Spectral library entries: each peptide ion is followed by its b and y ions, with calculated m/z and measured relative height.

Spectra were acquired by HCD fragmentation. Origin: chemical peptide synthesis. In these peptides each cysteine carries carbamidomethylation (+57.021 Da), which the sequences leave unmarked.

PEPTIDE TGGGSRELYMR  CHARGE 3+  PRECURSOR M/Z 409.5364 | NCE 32
159.076=7.6 <b2>, 175.119=20.7 <y1>, 216.098=0.6 <b3>, 306.159=4.0 <y2>, 434.229=0.8 <y6++>
469.223=9.6 <y3>, 477.745=2.4 <y7++>, 506.256=8.8 <y8++>, 516.253=1.1 <b6>, 526.745=1.9 <b10++>
534.766=40.3 <y9++>, 563.277=100.0 <y10++>, 582.307=6.2 <y4>, 711.349=7.5 <y5>

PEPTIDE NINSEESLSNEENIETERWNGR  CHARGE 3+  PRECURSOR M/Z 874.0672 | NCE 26
175.119=1.4 <y1>, 228.134=15.0 <b2>, 342.177=3.7 <b3>, 429.209=1.7 <b4>, 637.815=1.9 <y10++>
687.294=1.8 <b6>, 702.337=2.2 <y11++>, 766.858=1.7 <y12++>, 774.326=1.7 <b7>, 823.880=9.7 <y13++>
867.396=33.3 <y14++>, 923.938=15.8 <y15++>, 967.454=33.6 <y16++>, 1031.975=31.4 <y17++>, 1096.496=21.1 <y18++>
1140.012=43.7 <y19++>, 1197.034=100.0 <y20++>, 1274.624=1.5 <y10>

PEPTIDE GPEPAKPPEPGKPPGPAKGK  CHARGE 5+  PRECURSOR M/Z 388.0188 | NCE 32
147.113=7.9 <y1>, 155.081=89.6 <b2>, 204.134=24.6 <y2>, 250.663=13.8 <y5++>, 251.154=14.2 <y8+++>
284.124=32.3 <b3>, 290.658=1.2 <b6++>, 327.700=40.3 <y7++>, 332.229=13.7 <y3>, 339.184=10.8 <b7++>
345.210=39.2 <y11+++>, 376.227=100.0 <y8++>, 381.177=5.6 <b4>, 387.711=13.2 <b8++>, 388.224=4.9 <y12+++>
403.266=11.7 <y4>, 420.575=4.7 <y13+++>, 440.274=7.7 <y9++>, 452.214=3.1 <b5>, 452.926=29.4 <y14+++>
460.582=2.2 <b14+++>, 468.785=9.4 <y10++>, 495.624=1.1 <y15+++>, 500.319=22.1 <y5>, 517.311=67.4 <y11++>
557.341=32.7 <y6>, 578.318=1.7 <b18+++>, 580.309=5.8 <b6>, 581.833=1.7 <y12++>, 630.359=5.8 <y13++>
654.393=58.8 <y7>, 677.362=6.4 <b7>, 678.885=15.3 <y14++>, 751.446=96.8 <y8>, 774.414=4.6 <b8>
936.562=4.4 <y10>, 1033.615=3.6 <y11>

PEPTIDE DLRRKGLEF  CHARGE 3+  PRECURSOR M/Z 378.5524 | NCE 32
166.086=100.0 <y1>, 229.118=1.6 <b2>, 335.211=4.7 <b5++>, 363.722=24.5 <b6++>, 385.219=2.7 <b3>
420.264=21.7 <b7++>, 453.269=2.6 <y7++>, 484.785=64.6 <b8++>, 541.320=6.3 <b4>, 726.437=4.0 <b6>

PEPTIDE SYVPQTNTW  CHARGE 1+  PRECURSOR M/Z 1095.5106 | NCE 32
251.103=16.2 <b2>, 306.145=20.3 <y2>, 521.235=13.5 <y4>, 649.294=4.9 <y5>, 746.347=100.0 <y6>
845.415=10.6 <y7>

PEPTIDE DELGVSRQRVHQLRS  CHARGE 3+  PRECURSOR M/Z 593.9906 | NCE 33
106.050=8.3 <y1>, 245.077=100.0 <b2>, 262.151=3.6 <y2>, 320.680=4.7 <y5++>, 358.161=6.7 <b3>
370.214=6.2 <y6++>, 375.235=3.5 <y3>, 415.182=13.2 <b4>, 503.294=9.3 <y4>, 512.294=23.4 <y8++>
521.275=26.0 <b9++>, 570.810=5.3 <b10++>, 639.339=18.0 <b11++>, 640.353=16.0 <y5>, 711.905=16.2 <y12++>
739.421=16.3 <y6>, 757.384=6.4 <b7>, 768.448=17.8 <y13++>

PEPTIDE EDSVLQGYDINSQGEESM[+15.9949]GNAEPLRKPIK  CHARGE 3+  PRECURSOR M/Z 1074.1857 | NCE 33
147.113=13.9 <y1>, 245.077=44.5 <b2>, 260.197=5.0 <y2>, 332.109=100.0 <b3>, 357.250=52.6 <y3>
426.295=10.5 <y7++>, 431.177=51.6 <b4>, 485.345=20.2 <y4>, 544.261=20.6 <b5>, 641.446=16.3 <y5>
672.320=11.3 <b6>, 728.901=7.5 <y13++>, 754.530=4.4 <y6>, 793.422=7.3 <y14++>, 851.583=97.4 <y7>
857.943=5.1 <y15++>, 886.454=19.5 <y16++>, 950.483=6.7 <y17++>, 980.625=14.3 <y8>, 993.999=25.8 <y18++>
1051.021=38.0 <y19++>, 1107.563=26.5 <y20++>, 1165.076=28.8 <y21++>, 1222.727=19.7 <y11>, 1246.608=19.1 <y22++>
1275.119=74.4 <y23++>, 1339.148=17.6 <y24++>, 1395.690=20.0 <y25++>, 1456.794=9.8 <y13>, 1585.837=6.6 <y14>
1771.901=5.9 <y16>

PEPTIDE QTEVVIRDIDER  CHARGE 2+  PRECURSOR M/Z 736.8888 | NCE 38
175.119=27.4 <y1>, 230.114=5.6 <b2>, 304.162=100.0 <y2>, 359.156=5.1 <b3>, 419.188=1.3 <y3>
458.225=4.0 <b4>, 508.280=0.4 <y8++>, 532.273=8.0 <y4>, 557.293=1.7 <b5>, 557.814=4.0 <y9++>
647.299=4.0 <y5>, 826.478=2.0 <b7>, 941.505=9.2 <b8>, 1054.589=2.2 <b9>, 1169.616=27.5 <b10>
1298.659=1.8 <b11>

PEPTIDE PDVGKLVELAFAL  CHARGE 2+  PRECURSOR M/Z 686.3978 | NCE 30
132.102=32.4 <y1>, 203.139=66.4 <y2>, 213.087=30.7 <b2>, 312.155=20.8 <b3>, 350.207=14.1 <y3>
369.177=3.4 <b4>, 419.737=7.6 <b8++>, 476.279=22.2 <b9++>, 497.272=25.4 <b5>, 511.798=58.5 <b10++>
585.332=21.3 <b11++>, 610.356=16.3 <b6>, 620.850=8.1 <b12++>, 709.424=15.7 <b7>, 838.467=23.6 <b8>
951.551=27.2 <b9>, 1022.588=100.0 <b10>, 1169.656=34.7 <b11>, 1240.694=7.7 <b12>

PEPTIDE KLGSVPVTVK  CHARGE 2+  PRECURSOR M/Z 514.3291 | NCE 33
147.113=30.2 <y1>, 242.186=8.4 <b2>, 246.181=12.4 <y2>, 291.684=5.4 <b6++>, 299.208=3.0 <b3>
347.229=13.0 <y3>, 386.240=3.2 <b4>, 391.742=2.9 <b8++>, 450.282=4.1 <y9++>, 485.308=9.4 <b5>
543.350=52.3 <y5>, 582.361=3.2 <b6>, 642.419=6.8 <y6>, 681.429=12.5 <b7>, 729.451=4.7 <y7>
782.477=16.8 <b8>, 786.472=100.0 <y8>, 881.545=11.5 <b9>, 899.556=65.9 <y9>

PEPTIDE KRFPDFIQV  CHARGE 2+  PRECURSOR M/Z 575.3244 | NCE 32
118.086=8.9 <y1>, 246.145=32.9 <y2>, 285.203=6.4 <b2>, 322.679=12.0 <b5++>, 396.214=34.5 <b6++>
432.272=6.5 <b3>, 452.756=32.5 <b7++>, 516.785=22.6 <b8++>, 529.325=2.6 <b4>, 644.352=68.1 <b5>
791.420=100.0 <b6>, 904.504=97.5 <b7>, 1032.562=10.4 <b8>

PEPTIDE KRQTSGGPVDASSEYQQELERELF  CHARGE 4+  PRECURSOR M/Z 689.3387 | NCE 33
166.086=100.0 <y1>, 201.119=5.7 <b5+++>, 279.170=21.1 <y2>, 358.196=5.8 <b7++>, 406.722=20.4 <b8++>
456.257=21.2 <b9++>, 513.770=60.9 <b10++>, 549.289=24.0 <b11++>, 564.314=24.2 <y4>, 592.805=17.8 <b12++>
636.321=6.0 <b13++>, 658.363=13.0 <b6>, 693.357=29.8 <y5>, 700.842=34.6 <b14++>, 715.385=31.2 <b7>
782.374=9.9 <b15++>, 806.441=38.0 <y6>, 911.506=10.9 <b9>, 935.483=27.9 <y7>, 1026.533=17.5 <b10>
1063.542=16.1 <y8>